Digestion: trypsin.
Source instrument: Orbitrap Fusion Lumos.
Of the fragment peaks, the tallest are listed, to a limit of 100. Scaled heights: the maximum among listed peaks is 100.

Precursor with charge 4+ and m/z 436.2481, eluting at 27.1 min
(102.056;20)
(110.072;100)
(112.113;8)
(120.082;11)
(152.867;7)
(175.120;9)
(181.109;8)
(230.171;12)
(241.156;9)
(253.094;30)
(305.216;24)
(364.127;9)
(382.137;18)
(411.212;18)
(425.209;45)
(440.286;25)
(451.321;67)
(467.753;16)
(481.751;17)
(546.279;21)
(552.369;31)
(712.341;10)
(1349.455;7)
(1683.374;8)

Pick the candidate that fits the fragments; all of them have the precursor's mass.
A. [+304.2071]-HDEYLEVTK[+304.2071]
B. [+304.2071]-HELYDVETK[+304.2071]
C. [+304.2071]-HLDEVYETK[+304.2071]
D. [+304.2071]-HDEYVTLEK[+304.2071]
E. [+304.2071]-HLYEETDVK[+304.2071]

(A)

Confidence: 99%
Peak assignments:
ion	m/z
immonium E	102.056
immonium H	110.072
intact tag	305.216
b4^2+	425.209
y1	451.321
b5^2+	481.751
b6^2+	546.279
y2	552.369